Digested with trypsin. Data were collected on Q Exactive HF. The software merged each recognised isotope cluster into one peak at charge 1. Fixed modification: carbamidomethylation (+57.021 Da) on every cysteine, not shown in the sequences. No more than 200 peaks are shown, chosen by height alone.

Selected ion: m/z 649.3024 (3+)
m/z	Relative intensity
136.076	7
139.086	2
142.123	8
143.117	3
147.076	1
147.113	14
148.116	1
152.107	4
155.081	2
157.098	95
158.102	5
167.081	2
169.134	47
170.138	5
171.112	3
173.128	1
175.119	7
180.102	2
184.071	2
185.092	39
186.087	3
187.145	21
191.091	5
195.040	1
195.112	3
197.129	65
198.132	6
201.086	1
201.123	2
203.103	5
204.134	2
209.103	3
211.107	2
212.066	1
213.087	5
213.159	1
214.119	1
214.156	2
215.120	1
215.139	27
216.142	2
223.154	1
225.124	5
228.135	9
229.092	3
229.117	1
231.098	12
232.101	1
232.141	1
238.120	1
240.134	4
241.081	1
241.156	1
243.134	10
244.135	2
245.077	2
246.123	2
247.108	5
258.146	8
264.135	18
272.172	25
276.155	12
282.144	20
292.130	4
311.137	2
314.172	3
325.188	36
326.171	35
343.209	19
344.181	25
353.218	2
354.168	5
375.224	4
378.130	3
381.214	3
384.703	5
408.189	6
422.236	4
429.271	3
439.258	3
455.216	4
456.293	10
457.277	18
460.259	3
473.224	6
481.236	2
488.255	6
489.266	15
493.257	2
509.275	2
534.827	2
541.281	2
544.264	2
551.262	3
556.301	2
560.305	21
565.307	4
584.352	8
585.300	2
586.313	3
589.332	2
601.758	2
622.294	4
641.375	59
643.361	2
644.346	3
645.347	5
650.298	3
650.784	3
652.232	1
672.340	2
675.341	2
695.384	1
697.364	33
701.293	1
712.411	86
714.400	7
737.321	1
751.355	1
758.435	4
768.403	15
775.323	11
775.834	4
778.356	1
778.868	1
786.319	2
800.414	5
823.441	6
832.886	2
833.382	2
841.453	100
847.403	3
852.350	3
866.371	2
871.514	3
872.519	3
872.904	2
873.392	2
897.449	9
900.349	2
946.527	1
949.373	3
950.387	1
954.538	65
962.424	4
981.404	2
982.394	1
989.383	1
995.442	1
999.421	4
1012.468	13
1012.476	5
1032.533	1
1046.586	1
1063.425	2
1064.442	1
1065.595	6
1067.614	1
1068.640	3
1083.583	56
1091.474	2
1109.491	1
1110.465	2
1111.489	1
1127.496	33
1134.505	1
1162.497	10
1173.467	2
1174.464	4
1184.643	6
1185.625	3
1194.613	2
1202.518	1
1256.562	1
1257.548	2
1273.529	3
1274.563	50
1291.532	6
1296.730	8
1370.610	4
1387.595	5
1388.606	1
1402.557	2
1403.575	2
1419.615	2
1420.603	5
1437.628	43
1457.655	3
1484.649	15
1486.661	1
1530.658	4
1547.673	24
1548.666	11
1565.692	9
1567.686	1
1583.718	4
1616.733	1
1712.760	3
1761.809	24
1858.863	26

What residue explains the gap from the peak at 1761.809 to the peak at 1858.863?
The interval measures 97.054 and matches proline (P), residue mass 97.053.

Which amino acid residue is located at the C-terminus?
The residue is lysine (K).

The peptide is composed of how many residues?
17 residues long.

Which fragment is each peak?
* 147.113 = y1+ +K
* 276.155 = y2+ +E
* 375.224 = y3+ +V
* 489.266 = y4+ +N
* 560.305 = y5+ +A
* 697.364 = y6+ +H
* 768.403 = y7+ +A
* 384.703 = y7++
* 897.449 = y8+ +E
* 1012.468 = y9+ +D
* 1127.496 = y10+ +D
* 1274.563 = y11+ +F
* 1437.628 = y12+ +Y
* 1565.692 = y13+ +Q
* 832.886 = y14++ +V
* 1761.809 = y15+ +P
* 1858.863 = y16+ +P
* 185.092 = b2+ +SP
* 282.144 = b3+ +P
* 381.214 = b4+ +V
* 509.275 = b5+ +Q
* 672.340 = b6+ +Y
* 258.146 = y2-H2O+
* 995.442 = y9-NH3+
* 1109.491 = y10-H2O+
* 1110.465 = y10-NH3+
* 1256.562 = y11-H2O+
* 1257.548 = y11-NH3+
* 1419.615 = y12-H2O+
* 1420.603 = y12-NH3+
* 1547.673 = y13-H2O+
* 872.904 = y15-NH3++
* 167.081 = b2-H2O+
* 264.135 = b3-H2O+
* 157.098 = a2+
* 353.218 = a4+
* 325.188 = internal-PVQ
* 378.130 = internal-FDD
* 488.255 = internal-PVQY
* 585.300 = internal-PPVQY
* 136.076 = immonium Y
* 148.116 = y1+ M+1
* 158.102 = a2+ M+1
* 833.382 = y14++ M+1
* 1548.666 = y13-H2O+ M+1

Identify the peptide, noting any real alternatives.
SPPVQYFDDEAHANVEK
P(correct): 0.99
Runners-up: none close